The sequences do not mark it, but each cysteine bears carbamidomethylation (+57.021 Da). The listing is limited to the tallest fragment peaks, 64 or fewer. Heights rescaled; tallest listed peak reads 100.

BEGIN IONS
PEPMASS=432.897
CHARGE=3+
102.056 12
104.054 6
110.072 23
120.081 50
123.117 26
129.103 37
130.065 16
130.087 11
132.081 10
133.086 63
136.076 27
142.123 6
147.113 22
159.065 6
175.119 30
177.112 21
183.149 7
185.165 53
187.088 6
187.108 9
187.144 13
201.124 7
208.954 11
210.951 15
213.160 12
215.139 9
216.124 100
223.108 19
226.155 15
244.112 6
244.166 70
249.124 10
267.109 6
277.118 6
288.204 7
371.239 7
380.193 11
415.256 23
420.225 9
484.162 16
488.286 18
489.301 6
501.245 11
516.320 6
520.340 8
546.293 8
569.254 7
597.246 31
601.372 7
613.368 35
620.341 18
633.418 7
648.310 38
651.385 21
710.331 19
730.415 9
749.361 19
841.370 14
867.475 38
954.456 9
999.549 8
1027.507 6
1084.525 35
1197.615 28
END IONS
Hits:
1) VLGCHEIPFPK 0.99
Elemental formula: C60H93N15O15S | Intensity explained: 39% | Bonds covered: 9 of 10 | Organism: Trypanosoma brucei | Residues whose order the peaks leave open: P8-F9
Fragment matches: {"102.056": "imm E", "110.072": "imm H", "120.081": "imm F", "129.103": "y1-H2O+", "130.087": "y1-NH3+", "147.113": "y1+", "185.165": "a2+", "213.160": "b2+", "226.155": "y2-H2O+", "244.166": "y2+", "380.193": "int(HEI)", "484.162": "int(GCHE)", "488.286": "y4+", "601.372": "y5+", "730.415": "y6+", "867.475": "y7+", "1027.507": "y8+", "1084.525": "y9+", "1197.615": "y10+"}

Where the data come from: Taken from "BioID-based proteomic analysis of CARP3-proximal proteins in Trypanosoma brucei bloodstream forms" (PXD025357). The sample was prepared from Trypanosoma brucei. The proteins underwent trypsin digestion. Acquisition was done on Q Exactive. Multiply charged fragments may be listed at their singly charged m/z, since the data were charge-deconvoluted.